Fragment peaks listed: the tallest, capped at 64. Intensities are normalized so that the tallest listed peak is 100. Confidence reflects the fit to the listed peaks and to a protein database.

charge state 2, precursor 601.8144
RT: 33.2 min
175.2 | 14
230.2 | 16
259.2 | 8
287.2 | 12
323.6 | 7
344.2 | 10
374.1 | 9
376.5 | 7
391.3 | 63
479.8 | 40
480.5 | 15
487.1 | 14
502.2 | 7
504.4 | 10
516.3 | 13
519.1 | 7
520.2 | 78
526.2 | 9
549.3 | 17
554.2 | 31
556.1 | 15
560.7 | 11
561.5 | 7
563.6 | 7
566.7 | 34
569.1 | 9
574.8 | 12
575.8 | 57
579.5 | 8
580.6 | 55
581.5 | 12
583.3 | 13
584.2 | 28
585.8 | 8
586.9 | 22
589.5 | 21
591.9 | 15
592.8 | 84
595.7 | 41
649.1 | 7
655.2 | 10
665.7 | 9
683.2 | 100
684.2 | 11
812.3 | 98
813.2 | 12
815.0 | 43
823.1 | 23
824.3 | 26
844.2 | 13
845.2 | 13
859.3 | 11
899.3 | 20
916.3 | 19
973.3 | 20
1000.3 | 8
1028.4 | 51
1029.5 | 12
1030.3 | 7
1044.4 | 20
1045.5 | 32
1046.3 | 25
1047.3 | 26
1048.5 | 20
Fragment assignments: 391.3 = y3, 520.2 = y4, 649.1 = y5, 859.3 = y7, 916.3 = y8, 287.2 = b1, 344.2 = b2, 554.2 = b4, 683.2 = b5, 812.3 = b6, 899.3 = b7, 1028.4 = b8, 374.1 = y3-NH3, 502.2 = y4-H2O, 259.2 = a1, 592.8 = precursor-H2O++, 684.2 = b5 M+1, 813.2 = b6 M+1, 1029.5 = b8 M+1
Suggested sequence: (+229.16)-GGPLEESER (0.99)
PTMs: a TMT 6/10/11-plex tag on the N-terminus
Theoretical neutral mass: 1201.6142 Da
Error: +0.1 ppm
From protein: Coiled-coil domain-containing protein 9 (Ccdc9, Q8VC31)
Location: 200-208

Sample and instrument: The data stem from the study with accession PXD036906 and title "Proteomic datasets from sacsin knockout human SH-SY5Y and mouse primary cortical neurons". The sample originates from Mus musculus. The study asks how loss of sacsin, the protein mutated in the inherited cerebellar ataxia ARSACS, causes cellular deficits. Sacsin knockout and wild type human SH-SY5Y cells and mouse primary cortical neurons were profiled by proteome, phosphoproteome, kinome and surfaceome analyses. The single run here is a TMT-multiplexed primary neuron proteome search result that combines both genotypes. Digestion: trypsin. Fragment ions were generated by CID. MS2 resolution: low (0.5 m/z tolerance).